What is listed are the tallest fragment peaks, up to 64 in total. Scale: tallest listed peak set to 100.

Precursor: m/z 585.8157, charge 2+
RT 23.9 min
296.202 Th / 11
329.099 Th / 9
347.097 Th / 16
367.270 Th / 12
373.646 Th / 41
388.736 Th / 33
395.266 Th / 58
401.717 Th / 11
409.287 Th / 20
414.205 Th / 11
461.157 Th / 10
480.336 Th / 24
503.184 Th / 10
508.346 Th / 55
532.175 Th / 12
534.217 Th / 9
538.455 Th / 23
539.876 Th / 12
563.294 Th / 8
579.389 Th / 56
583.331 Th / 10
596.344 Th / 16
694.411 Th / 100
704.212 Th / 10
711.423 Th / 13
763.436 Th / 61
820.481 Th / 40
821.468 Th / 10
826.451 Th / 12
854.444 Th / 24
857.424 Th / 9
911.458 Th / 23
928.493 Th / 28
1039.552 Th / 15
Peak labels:
296.202	b3
395.266	b4
508.346	b5
579.389	b6
694.411	b7
854.444	b8
911.458	b9
857.424	y8-H2O
367.270	a4
826.451	a8
Possible sequences:
1. VPVVIADC[Carbamidomethyl]GQL: almost certain, 98%
Modified residues: carbamidomethylation on C8 | Calculated mass: 1169.6114 Da | Bond coverage: 7 of 10 | Protein match: Peptidyl-prolyl cis-trans isomerase (P43SY_004332, A0AAD5LTR3) | Position in protein: 161-171 | Observed mass: 1169.617 Da

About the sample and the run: Material from Pythium sp. PV So7 was analysed. Experimental condition: strain: Pi-S; material: cell-free culture filtrate; medium: Sabouraud dextrose broth; time: 7 days; treatment: 37 °C (body temperature). The digest was prepared with trypsin. MS used: Bruker Daltonics micrOTOF series.